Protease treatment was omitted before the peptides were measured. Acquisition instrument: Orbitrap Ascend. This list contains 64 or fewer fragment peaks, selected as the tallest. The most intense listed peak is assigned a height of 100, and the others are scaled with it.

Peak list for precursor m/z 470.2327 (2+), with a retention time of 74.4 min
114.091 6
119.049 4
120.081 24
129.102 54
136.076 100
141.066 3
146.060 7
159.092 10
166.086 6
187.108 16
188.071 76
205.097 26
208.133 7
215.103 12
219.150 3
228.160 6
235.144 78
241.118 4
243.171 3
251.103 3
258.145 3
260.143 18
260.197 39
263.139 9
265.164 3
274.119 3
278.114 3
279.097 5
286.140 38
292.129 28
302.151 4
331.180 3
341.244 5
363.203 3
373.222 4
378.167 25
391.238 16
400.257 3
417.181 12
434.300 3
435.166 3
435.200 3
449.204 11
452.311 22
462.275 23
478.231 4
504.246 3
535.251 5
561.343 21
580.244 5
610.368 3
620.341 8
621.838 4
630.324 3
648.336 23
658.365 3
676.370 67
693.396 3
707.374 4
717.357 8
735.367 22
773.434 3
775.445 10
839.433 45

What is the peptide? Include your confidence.
KEGYGLSW
ID confidence: 0.99

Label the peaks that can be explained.
| m/z | ion |
|---|---|
| 136.076 | imm. Y |
| 292.129 | y2 |
| 205.097 | y1 |
| 648.336 | b6 |
| 735.367 | b7 |
| 159.092 | imm. W |
| 717.357 | b7-H2O |
| 620.341 | a6 |
| 535.251 | b5 |
| 707.374 | a7 |
| 478.231 | b4 |
| 241.118 | b2-NH3 |
| 630.324 | b6-H2O |
| 258.145 | b2 |
| 278.114 | internal GYG |
| 274.119 | y2-H2O |

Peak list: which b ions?
b2, b4, b5, b6 and b7.

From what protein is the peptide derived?
Histone-binding protein RBBP4 (RBBP4, Q09028), residues 178 to 185 (other genes whose proteins hold it: 1).

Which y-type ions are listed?
y1 and y2.